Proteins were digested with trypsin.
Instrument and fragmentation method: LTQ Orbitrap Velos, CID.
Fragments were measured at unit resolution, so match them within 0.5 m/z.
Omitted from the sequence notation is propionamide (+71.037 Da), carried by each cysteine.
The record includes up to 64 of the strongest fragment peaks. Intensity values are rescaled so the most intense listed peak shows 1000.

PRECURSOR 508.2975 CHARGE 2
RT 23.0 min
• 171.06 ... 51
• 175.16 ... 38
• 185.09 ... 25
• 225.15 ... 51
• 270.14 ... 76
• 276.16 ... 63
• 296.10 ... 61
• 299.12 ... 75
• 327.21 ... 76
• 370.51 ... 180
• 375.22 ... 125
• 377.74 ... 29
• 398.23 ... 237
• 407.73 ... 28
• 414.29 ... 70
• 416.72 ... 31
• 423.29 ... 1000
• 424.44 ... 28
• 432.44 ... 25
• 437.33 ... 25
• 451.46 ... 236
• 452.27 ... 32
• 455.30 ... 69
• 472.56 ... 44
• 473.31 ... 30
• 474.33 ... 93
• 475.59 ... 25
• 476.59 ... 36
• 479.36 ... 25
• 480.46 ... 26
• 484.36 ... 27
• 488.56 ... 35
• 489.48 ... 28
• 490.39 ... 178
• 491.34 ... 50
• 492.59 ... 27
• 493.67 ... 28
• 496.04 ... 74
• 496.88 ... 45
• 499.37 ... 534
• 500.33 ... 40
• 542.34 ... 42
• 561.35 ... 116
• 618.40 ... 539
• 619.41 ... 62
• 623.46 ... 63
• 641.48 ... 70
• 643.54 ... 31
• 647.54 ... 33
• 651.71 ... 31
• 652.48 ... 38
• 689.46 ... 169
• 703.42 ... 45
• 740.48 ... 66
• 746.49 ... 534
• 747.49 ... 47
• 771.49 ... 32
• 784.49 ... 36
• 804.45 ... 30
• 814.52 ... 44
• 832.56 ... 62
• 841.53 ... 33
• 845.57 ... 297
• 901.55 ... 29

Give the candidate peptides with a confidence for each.
AVVGAGSVVTR
Conf.: 99%

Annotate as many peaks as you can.
b2 171.06 | y1 175.16 | b3 270.14 | y2 276.16 | b4 327.21 | y3 375.22 | b5 398.23 | y9^2 423.29 | b6-H2O 437.33 | b6 455.30 | y4 474.33 | precursor-H2O^2 499.37 | b7 542.34 | y5 561.35 | y6 618.40 | y6+i 619.41 | b8-H2O 623.46 | b8 641.48 | y7 689.46 | b9 740.48 | y8 746.49 | y8+i 747.49 | b10 841.53 | y9 845.57

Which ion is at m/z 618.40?
m/z 618.40 is assigned as y6, that is, the last 6 residues (GSVVTR), charge 1+.

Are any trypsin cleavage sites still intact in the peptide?
No site was missed.